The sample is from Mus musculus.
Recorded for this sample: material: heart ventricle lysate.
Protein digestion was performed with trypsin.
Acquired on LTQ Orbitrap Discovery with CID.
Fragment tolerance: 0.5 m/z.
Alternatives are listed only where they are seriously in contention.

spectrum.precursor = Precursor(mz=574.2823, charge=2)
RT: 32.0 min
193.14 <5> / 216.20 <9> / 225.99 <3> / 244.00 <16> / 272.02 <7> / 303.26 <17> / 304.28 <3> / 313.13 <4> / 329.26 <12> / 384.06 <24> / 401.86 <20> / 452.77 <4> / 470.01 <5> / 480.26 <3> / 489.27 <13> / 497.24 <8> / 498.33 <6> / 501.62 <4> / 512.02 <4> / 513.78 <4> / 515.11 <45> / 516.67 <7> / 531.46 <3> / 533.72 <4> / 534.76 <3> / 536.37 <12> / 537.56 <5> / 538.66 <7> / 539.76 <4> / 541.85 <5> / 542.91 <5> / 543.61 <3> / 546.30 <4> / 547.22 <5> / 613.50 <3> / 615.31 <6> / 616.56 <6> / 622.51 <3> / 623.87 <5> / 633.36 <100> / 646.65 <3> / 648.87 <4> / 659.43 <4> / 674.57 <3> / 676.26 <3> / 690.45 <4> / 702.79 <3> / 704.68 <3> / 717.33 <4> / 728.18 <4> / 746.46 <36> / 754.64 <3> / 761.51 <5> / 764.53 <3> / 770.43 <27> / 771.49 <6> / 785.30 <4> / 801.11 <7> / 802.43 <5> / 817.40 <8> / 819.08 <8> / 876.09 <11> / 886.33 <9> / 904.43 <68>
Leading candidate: (cam)-SVSALGSC(cam)GPR
Estimated confidence: favoured, 65%
Next best: something else (outside chance, 35%)
Observed mass: 1146.550 Da
Annotated peaks: a2 at 216.20 | b2-18 at 225.99 | b2 at 244.00 | y2 at 272.02 | a3 at 303.26 | b3-18 at 313.13 | y3 at 329.26 | b4-18 at 384.06 | b4 at 401.86 | y4 at 489.27 | b5-18 at 497.24 | b5 at 515.11 | y6 at 633.36 | y7 at 746.46 | y8 at 817.40 | b8 at 819.08 | b9 at 876.09 | y9-18 at 886.33 | y9 at 904.43